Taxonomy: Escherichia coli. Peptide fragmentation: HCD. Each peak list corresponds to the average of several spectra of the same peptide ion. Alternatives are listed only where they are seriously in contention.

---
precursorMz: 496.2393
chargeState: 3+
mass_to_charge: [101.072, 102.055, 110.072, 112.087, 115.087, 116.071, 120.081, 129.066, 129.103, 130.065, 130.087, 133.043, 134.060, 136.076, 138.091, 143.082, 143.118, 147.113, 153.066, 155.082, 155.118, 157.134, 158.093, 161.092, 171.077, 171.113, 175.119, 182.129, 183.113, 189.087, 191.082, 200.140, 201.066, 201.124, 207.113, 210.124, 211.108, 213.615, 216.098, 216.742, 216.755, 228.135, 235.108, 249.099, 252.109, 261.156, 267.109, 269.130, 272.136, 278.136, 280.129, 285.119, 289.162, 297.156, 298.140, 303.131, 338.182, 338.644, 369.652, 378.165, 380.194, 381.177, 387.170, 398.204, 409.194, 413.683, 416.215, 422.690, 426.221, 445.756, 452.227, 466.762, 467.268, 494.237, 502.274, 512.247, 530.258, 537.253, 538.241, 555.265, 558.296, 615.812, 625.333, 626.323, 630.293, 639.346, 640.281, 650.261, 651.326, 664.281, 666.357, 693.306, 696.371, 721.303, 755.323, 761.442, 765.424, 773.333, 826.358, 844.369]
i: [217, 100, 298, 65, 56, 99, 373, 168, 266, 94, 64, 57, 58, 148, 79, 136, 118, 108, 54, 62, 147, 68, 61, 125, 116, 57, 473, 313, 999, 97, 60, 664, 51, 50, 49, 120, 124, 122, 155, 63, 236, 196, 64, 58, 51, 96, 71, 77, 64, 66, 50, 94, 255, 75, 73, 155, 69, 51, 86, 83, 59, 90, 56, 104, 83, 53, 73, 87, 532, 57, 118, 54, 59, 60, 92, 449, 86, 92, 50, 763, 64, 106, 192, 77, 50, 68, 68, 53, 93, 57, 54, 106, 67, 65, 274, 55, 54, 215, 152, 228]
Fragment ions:
175.119  y1
289.162  y2
426.221  y3
213.615  y3++
555.265  y4
278.136  y4++
773.333  y5
387.170  y5++
844.369  y6
422.690  y6++
630.293  y10++
228.135  b2
416.215  b4
530.258  b5
158.093  y1-NH3
272.136  y2-NH3
409.194  y3-NH3
537.253  y4-H2O
538.241  y4-NH3
269.130  y4-H2O++
755.323  y5-H2O
378.165  y5-H2O++
826.358  y6-H2O
413.683  y6-H2O++
210.124  b2-H2O
211.108  b2-NH3
297.156  b3-H2O
298.140  b3-NH3
398.204  b4-H2O
512.247  b5-H2O
625.333  b6-H2O
696.371  b7-H2O
101.072  a1
200.140  a2
161.092  internal ST-CO
171.077  internal ST-H2O
189.087  internal ST
216.098  internal TN
249.099  internal EH-H2O
252.109  internal HN
267.109  internal EH
285.119  internal STN-H2O
303.131  internal STN
102.055  Imm-E
110.072  Imm-H
112.087  Imm-R-NH3
Top hit: QVSTNLAW[Dioxidation]EHNR (99%)
Modifications: dioxidation on W8
Theoretical neutral mass: 1485.6961 Da
Matched intensity: 56%
Bond coverage: 9 of 11
Protein: Agmatinase (speB, P60651)
Position in protein: 61-72
Residues whose order the peaks leave open: Q1-V2, S3-T4